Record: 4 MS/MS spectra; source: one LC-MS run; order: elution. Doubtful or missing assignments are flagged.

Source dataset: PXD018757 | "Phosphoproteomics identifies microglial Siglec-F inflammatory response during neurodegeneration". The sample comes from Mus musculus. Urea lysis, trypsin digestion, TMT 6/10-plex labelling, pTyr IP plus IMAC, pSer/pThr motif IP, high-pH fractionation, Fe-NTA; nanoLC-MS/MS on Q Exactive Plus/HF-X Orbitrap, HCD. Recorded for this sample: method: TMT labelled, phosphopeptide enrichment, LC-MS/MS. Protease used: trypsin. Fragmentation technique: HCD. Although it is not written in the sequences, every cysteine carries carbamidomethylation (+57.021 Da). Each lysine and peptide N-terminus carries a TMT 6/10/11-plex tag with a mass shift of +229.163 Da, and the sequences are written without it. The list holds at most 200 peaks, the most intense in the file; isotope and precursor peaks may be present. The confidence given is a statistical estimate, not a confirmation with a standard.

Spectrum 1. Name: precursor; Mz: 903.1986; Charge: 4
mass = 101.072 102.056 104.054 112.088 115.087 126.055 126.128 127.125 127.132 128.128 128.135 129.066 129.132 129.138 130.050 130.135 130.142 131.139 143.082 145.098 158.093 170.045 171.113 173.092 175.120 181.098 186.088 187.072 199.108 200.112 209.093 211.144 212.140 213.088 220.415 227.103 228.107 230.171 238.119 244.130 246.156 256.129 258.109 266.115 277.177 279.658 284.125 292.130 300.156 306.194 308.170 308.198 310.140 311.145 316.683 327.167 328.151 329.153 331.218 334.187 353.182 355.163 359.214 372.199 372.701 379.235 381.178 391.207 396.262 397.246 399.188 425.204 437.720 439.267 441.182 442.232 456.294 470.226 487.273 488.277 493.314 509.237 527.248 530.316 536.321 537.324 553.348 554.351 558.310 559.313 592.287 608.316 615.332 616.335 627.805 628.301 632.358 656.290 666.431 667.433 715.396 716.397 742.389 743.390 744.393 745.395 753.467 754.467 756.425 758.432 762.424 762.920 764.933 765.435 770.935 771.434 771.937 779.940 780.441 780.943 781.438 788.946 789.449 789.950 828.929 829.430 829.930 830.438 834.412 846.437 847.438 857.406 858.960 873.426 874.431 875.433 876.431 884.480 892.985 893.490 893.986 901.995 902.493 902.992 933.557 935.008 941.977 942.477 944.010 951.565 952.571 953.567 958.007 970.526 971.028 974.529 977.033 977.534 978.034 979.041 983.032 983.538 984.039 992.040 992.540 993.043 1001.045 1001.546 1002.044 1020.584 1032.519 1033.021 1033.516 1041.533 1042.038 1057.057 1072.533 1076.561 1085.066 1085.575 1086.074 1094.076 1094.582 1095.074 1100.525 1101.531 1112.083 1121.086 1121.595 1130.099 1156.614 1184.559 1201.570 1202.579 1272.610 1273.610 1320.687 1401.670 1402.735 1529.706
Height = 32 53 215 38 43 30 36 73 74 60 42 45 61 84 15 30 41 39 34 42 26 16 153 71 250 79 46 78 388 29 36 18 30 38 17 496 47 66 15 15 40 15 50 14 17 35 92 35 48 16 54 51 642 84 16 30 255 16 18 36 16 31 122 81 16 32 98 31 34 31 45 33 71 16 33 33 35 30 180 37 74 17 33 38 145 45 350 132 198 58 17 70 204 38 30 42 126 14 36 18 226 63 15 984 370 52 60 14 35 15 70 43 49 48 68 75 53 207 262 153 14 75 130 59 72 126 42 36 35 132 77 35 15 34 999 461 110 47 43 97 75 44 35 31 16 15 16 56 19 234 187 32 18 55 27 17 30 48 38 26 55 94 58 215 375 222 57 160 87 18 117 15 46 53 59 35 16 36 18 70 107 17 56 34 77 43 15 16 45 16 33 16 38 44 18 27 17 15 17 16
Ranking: {"EQAGQMPETAAGEPTPEPPRTSS[Phospho]PTSLPPLAR": "75%", "EQAGQMPETAAGEPTPEPPRTS[Phospho]SPTSLPPLAR": "10%", "EQAGQMPETAAGEPTPEPPRT[Phospho]SSPTSLPPLAR": "10%"}
Interpreted peaks, assuming the first:
* 101.072 = Q immonium
* 102.056 = E immonium
* 104.054 = M immonium
* 112.088 = R-NH3 immonium
* 115.087 = internal AA-CO
* 126.128 = reporter ion
* 127.125 = reporter ion
* 127.132 = reporter ion
* 128.128 = reporter ion
* 128.135 = reporter ion
* 129.066 = internal AG
* 129.132 = reporter ion
* 129.138 = reporter ion
* 130.135 = reporter ion
* 130.142 = reporter ion
* 131.139 = reporter ion
* 143.082 = internal AA
* 145.098 = internal TA-CO
* 158.093 = y1-NH3
* 171.113 = internal PT-CO
* 173.092 = internal TA
* 175.120 = y1
* 181.098 = internal PT-H2O
* 186.088 = internal GQ
* 187.072 = internal GE
* 199.108 = internal PT
* 200.112 = internal PT M+1
* 209.093 = internal PE-H2O
* 211.144 = internal LP
* 227.103 = internal PE
* 228.107 = internal PE M+1
* 230.171 = cleaved tag
* 244.130 = internal TAA
* 246.156 = y2
* 258.109 = internal AGE
* 266.115 = internal GEP-H2O
* 277.177 = y5++
* 284.125 = internal GEP
* 308.198 = internal LPP
* 310.140 = internal PET-H2O
* 311.145 = internal PET-H2O M+1
* 328.151 = internal PET
* 329.153 = internal PET M+1
* 331.218 = a1
* 355.163 = internal AGEP
* 359.214 = b1
* 379.235 = internal PPLA
* 399.188 = internal PETA
* 425.204 = internal EPTP
* 439.267 = y4-NH3
* 456.294 = y4
* 470.226 = internal PETAA
* 487.273 = b2
* 488.277 = b2 M+1
* 527.248 = internal PETAAG
* 530.316 = a3
* 536.321 = y5-NH3
* 537.324 = y5-NH3 M+1
* 553.348 = y5
* 554.351 = y5 M+1
* 558.310 = b3
* 559.313 = b3 M+1
* 615.332 = b4
* 616.335 = b4 M+1
* 666.431 = y6
* 667.433 = y6 M+1
* 715.396 = a5
* 716.397 = a5 M+1
* 743.390 = b5
* 744.393 = b5 M+1
* 745.395 = b5 M+2
* 753.467 = y7
* 754.467 = y7 M+1
* 779.940 = y15-H3PO4++
* 780.441 = y15-H3PO4++ M+1
* 780.943 = y15-H3PO4++ M+2
* 781.438 = y15-H3PO4++ M+3
* 828.929 = y15++
* 829.430 = y15++ M+1
* 829.930 = y15++ M+2
* 830.438 = y15++ M+3
* 846.437 = a6
* 847.438 = a6 M+1
* 857.406 = b6-NH3
* 874.431 = b6
* 875.433 = b6 M+1
* 876.431 = b6 M+2
* 892.985 = y17-H3PO4++
* 933.557 = y9-H2O
* 941.977 = y17++
* 951.565 = y9
* 952.571 = y9 M+1
* 953.567 = y9 M+2
* 992.040 = y19-H3PO4++
* 992.540 = y19-H3PO4++ M+1
* 993.043 = y19-H3PO4++ M+2
* 1020.584 = y10-H3PO4
* 1032.519 = y19-NH3++
* 1033.021 = y19-NH3++ M+1
* 1072.533 = a8
* 1085.066 = y21-H3PO4++
* 1100.525 = b8
* 1101.531 = b8 M+1
* 1184.559 = b9-NH3
* 1201.570 = b9
* 1202.579 = b9 M+1
* 1272.610 = b10
* 1273.610 = b10 M+1
* 1529.706 = b13

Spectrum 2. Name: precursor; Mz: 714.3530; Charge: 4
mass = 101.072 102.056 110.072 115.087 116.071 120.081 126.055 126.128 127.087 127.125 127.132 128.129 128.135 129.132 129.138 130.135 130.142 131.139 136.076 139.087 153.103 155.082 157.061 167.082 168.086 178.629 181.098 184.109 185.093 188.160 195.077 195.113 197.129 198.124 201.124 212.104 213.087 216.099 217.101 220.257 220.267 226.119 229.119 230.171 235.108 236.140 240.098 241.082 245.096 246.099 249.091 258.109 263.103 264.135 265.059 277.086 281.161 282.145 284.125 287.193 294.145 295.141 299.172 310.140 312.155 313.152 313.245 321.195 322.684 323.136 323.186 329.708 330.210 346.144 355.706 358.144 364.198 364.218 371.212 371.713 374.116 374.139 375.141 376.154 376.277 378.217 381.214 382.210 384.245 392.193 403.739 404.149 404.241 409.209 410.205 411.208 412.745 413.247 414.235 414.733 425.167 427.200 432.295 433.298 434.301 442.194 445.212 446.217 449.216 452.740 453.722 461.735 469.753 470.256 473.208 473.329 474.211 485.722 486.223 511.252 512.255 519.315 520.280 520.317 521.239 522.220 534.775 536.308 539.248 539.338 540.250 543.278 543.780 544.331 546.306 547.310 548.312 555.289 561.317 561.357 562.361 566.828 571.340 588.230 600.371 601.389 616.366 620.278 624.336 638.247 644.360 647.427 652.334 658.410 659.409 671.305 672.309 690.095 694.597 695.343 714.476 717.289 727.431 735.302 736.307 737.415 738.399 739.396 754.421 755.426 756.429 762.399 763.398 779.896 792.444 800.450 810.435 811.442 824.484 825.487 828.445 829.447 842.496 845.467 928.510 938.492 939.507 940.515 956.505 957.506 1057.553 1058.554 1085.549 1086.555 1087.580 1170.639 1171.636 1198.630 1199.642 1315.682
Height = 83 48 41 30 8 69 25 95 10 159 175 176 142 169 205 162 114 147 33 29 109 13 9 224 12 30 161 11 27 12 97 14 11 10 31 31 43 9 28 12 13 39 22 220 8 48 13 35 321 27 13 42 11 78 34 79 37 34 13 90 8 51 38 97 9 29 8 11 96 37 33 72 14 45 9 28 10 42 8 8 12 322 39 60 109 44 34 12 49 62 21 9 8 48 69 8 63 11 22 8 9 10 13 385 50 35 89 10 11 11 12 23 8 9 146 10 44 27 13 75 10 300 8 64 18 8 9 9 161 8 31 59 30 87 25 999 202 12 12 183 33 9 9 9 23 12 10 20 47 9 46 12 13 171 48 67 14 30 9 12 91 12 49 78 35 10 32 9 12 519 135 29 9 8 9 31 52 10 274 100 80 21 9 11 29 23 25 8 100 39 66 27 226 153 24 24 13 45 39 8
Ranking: {"GPYPPSQEIPM[Oxidation]EVFDPS[Phospho]PQGK": "99%"}
Share of listed intensity explained: 74%
Residues whose order the peaks leave open: P5-S6, P10-D15, P16-S17
Interpreted peaks:
* 101.072 = Q immonium
* 102.056 = E immonium
* 120.081 = F immonium
* 126.128 = reporter ion
* 127.125 = reporter ion
* 127.132 = reporter ion
* 128.129 = reporter ion
* 128.135 = reporter ion
* 129.132 = reporter ion
* 129.138 = reporter ion
* 130.135 = reporter ion
* 130.142 = reporter ion
* 131.139 = reporter ion
* 136.076 = Y immonium
* 167.082 = internal PS-H2O
* 168.086 = internal PS-H2O M+1
* 185.093 = internal PS
* 195.113 = internal PP
* 198.124 = internal PQ-CO
* 201.124 = internal EV-CO
* 213.087 = internal DP
* 216.099 = internal SQ
* 217.101 = internal PM[Oxidation]-CO
* 226.119 = internal PQ
* 229.119 = internal EV
* 230.171 = cleaved tag
* 235.108 = internal FD-CO
* 240.098 = internal QE-H2O
* 245.096 = internal PM[Oxidation]
* 246.099 = internal PM[Oxidation] M+1
* 249.091 = internal M[Oxidation]E-CO
* 258.109 = internal QE
* 263.103 = internal FD
* 264.135 = internal PPS-H2O
* 265.059 = internal PS[Phospho]
* 277.086 = internal M[Oxidation]E
* 282.145 = internal PPS
* 287.193 = b1
* 295.141 = internal PSQ-H2O
* 313.152 = internal PSQ
* 321.195 = y4-NH3++
* 329.708 = y4++
* 330.210 = y4++ M+1
* 358.144 = internal M[Oxidation]EV-H2O
* 364.218 = y5-H3PO4++
* 374.139 = internal PM[Oxidation]E
* 375.141 = internal PM[Oxidation]E M+1
* 376.154 = internal M[Oxidation]EV
* 376.277 = y1
* 384.245 = b2
* 410.205 = internal PPSQ
* 411.208 = internal PPSQ M+1
* 412.745 = y6-H3PO4++
* 413.247 = y6-H3PO4++ M+1
* 433.298 = y2
* 434.301 = y2 M+1
* 442.194 = internal PSQE
* 445.212 = internal YPPS
* 446.217 = internal YPPS M+1
* 461.735 = y6++
* 470.256 = y7-H3PO4++
* 473.208 = internal PM[Oxidation]EV
* 474.211 = internal PM[Oxidation]EV M+1
* 519.315 = a3
* 520.317 = a3 M+1
* 539.248 = internal PPSQE
* 540.250 = internal PPSQE M+1
* 544.331 = y3-NH3
* 547.310 = b3
* 548.312 = b3 M+1
* 561.357 = y3
* 562.361 = y3 M+1
* 616.366 = a4
* 620.278 = internal PM[Oxidation]EVF
* 644.360 = b4
* 652.334 = internal PPSQEI
* 658.410 = y4
* 659.409 = y4 M+1
* 727.431 = y5-H3PO4
* 735.302 = internal PM[Oxidation]EVFD
* 736.307 = internal PM[Oxidation]EVFD M+1
* 779.896 = y12-H3PO4++
* 800.450 = a6
* 810.435 = b6-H2O
* 811.442 = b6-H2O M+1
* 824.484 = y6-H3PO4
* 825.487 = y6-H3PO4 M+1
* 828.445 = b6
* 829.447 = b6 M+1
* 928.510 = a7
* 938.492 = b7-H2O
* 939.507 = y7-H3PO4
* 940.515 = y7-H3PO4 M+1
* 956.505 = b7
* 957.506 = b7 M+1
* 1057.553 = a8
* 1058.554 = a8 M+1
* 1085.549 = b8
* 1086.555 = b8 M+1
* 1170.639 = a9
* 1171.636 = a9 M+1
* 1198.630 = b9
* 1199.642 = b9 M+1

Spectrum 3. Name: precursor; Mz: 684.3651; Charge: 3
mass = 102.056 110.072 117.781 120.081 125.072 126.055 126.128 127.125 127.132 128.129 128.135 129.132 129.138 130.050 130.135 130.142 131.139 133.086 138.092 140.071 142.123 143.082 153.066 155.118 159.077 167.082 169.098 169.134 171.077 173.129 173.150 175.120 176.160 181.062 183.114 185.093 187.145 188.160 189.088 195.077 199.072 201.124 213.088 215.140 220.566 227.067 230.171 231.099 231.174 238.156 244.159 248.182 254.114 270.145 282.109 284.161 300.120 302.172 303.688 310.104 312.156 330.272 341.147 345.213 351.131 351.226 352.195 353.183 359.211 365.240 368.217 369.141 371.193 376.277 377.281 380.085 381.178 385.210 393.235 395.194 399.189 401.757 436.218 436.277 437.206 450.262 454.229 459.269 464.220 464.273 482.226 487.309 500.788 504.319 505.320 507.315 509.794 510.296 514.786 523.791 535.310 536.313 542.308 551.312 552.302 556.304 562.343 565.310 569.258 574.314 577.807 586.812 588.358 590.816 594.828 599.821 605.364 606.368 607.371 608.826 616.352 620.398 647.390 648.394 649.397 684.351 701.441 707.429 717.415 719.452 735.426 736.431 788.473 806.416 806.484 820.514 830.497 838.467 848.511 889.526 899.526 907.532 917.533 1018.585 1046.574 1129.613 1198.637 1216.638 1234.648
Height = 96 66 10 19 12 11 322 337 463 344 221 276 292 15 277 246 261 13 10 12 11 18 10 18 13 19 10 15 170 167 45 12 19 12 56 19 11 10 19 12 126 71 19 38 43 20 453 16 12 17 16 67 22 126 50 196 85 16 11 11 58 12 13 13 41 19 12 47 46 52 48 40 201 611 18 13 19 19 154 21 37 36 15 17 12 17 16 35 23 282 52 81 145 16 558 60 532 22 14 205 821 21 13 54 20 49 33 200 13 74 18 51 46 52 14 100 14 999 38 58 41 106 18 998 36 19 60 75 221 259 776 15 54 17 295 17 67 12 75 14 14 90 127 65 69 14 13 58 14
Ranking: {"YAALSLS[Phospho]ETSLTEK": "99%"}
Share of listed intensity explained: 75%
Residues whose order the peaks leave open: S7-E8
Interpreted peaks:
* 102.056 = E immonium
* 126.128 = reporter ion
* 127.125 = reporter ion
* 127.132 = reporter ion
* 128.129 = reporter ion
* 128.135 = reporter ion
* 129.132 = reporter ion
* 129.138 = reporter ion
* 130.135 = reporter ion
* 130.142 = reporter ion
* 131.139 = reporter ion
* 143.082 = internal AA
* 171.077 = internal TS-H2O
* 173.129 = internal LS-CO
* 183.114 = internal LS-H2O
* 187.145 = internal LT-CO
* 189.088 = internal TS
* 201.124 = internal LS
* 213.088 = internal ET-H2O
* 215.140 = internal LT
* 230.171 = cleaved tag
* 231.099 = internal ET
* 231.174 = cleaved tag M+1
* 244.159 = y2-H2O++
* 284.161 = internal TSL-H2O
* 302.172 = internal TSL
* 303.688 = y3++
* 351.226 = y4-H2O++
* 365.240 = a1
* 376.277 = y1
* 377.281 = y1 M+1
* 393.235 = b1
* 436.277 = a2
* 464.273 = b2
* 487.309 = y2-H2O
* 505.320 = y2
* 507.315 = a3
* 535.310 = b3
* 536.313 = b3 M+1
* 588.358 = y3-H2O
* 606.368 = y3
* 607.371 = y3 M+1
* 620.398 = a4
* 648.394 = b4
* 649.397 = b4 M+1
* 701.441 = y4-H2O
* 707.429 = a5
* 717.415 = b5-H2O
* 719.452 = y4
* 735.426 = b5
* 736.431 = b5 M+1
* 788.473 = y5-H2O
* 806.484 = y5
* 820.514 = a6
* 830.497 = b6-H2O
* 848.511 = b6
* 889.526 = y6-H2O
* 907.532 = y6
* 917.533 = b7-H3PO4
* 1046.574 = b8-H3PO4
* 1234.648 = b10-H3PO4

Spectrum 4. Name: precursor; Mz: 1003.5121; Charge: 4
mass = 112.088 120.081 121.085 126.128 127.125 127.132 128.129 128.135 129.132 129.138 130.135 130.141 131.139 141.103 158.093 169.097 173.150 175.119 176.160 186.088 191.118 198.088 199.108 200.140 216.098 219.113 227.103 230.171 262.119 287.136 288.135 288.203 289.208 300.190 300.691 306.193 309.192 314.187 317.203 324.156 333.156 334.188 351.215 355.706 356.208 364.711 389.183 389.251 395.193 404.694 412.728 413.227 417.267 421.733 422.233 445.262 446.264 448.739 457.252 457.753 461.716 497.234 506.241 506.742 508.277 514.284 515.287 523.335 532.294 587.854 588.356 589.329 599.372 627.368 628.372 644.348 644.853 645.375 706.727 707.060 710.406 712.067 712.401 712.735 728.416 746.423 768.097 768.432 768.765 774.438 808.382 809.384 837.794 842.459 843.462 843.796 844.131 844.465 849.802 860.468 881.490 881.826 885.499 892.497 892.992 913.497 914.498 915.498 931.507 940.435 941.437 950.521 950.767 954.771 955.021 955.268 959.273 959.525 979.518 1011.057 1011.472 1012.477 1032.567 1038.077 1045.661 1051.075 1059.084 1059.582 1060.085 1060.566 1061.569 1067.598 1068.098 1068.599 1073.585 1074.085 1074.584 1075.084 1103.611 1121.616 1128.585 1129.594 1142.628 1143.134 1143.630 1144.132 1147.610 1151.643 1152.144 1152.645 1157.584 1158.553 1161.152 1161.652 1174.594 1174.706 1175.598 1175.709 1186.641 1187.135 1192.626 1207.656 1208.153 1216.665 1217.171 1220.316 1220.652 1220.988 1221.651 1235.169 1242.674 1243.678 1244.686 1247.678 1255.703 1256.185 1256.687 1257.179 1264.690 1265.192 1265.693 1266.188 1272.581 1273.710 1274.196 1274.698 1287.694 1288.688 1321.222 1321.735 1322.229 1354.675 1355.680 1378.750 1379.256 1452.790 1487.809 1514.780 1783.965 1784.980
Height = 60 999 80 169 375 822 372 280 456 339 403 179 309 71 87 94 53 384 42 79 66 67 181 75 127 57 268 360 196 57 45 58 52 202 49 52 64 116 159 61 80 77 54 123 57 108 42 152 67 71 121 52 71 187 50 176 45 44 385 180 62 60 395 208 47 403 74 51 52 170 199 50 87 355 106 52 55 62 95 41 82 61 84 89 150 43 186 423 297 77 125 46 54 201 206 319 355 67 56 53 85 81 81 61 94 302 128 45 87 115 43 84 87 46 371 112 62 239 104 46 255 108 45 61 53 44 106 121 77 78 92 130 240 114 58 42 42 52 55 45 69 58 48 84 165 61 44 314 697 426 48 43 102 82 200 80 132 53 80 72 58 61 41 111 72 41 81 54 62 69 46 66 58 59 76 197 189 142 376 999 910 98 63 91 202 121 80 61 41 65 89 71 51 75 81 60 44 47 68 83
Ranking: {"SQS[Phospho]LTNAFNLPEPAPPRPSLS[Phospho]QDEVKAETIR": "55%", "SQS[Phospho]LTNAFNLPEPAPPRPS[Phospho]LSQDEVKAETIR": "45%"}
Interpreted peaks, assuming the first:
* 112.088 = R-NH3 immonium
* 120.081 = F immonium
* 121.085 = F immonium M+1
* 126.128 = reporter ion
* 127.125 = reporter ion
* 127.132 = reporter ion
* 128.129 = reporter ion
* 128.135 = reporter ion
* 129.132 = reporter ion
* 129.138 = reporter ion
* 130.135 = reporter ion
* 130.141 = reporter ion
* 131.139 = reporter ion
* 158.093 = y1-NH3
* 175.119 = y1
* 230.171 = cleaved tag
* 287.136 = internal TNA
* 288.203 = y2
* 317.203 = b1
* 324.156 = internal PEP
* 333.156 = internal NAF
* 351.215 = internal PPR
* 389.251 = y3
* 395.193 = internal PEPA
* 417.267 = a2
* 445.262 = b2
* 446.264 = b2 M+1
* 514.284 = b3-H3PO4
* 515.287 = b3-H3PO4 M+1
* 523.335 = y7++
* 587.854 = y8++
* 588.356 = y8++ M+1
* 589.329 = y5
* 627.368 = b4-H3PO4
* 628.372 = b4-H3PO4 M+1
* 728.416 = b5-H3PO4
* 808.382 = b5-H2O
* 809.384 = b5-H2O M+1
* 842.459 = b6-H3PO4
* 843.462 = b6-H3PO4 M+1
* 844.465 = b6-H3PO4 M+2
* 892.497 = y14-H3PO4++
* 892.992 = y14-H3PO4++ M+1
* 913.497 = b7-H3PO4
* 914.498 = b7-H3PO4 M+1
* 915.498 = b7-H3PO4 M+2
* 940.435 = b6
* 941.437 = b6 M+1
* 1011.472 = b7
* 1012.477 = b7 M+1
* 1045.661 = y7
* 1060.566 = b8-H3PO4
* 1061.569 = b8-H3PO4 M+1
* 1067.598 = y17-H3PO4++
* 1068.098 = y17-H3PO4++ M+1
* 1068.599 = y17-H3PO4++ M+2
* 1151.643 = y19-H3PO4++
* 1152.144 = y19-H3PO4++ M+1
* 1152.645 = y19-H3PO4++ M+2
* 1157.584 = b19++
* 1174.706 = y8
* 1175.709 = y8 M+1
* 1264.690 = y21-H3PO4++
* 1265.192 = y21-H3PO4++ M+1
* 1265.693 = y21-H3PO4++ M+2
* 1266.188 = y21-H3PO4++ M+3
* 1272.581 = b9
* 1287.694 = b10-H3PO4
* 1288.688 = b10-H3PO4 M+1
* 1321.222 = y22-H3PO4++
* 1321.735 = y22-H3PO4++ M+1
* 1322.229 = y22-H3PO4++ M+2
* 1783.965 = y14-H3PO4
* 1784.980 = y14-H3PO4 M+1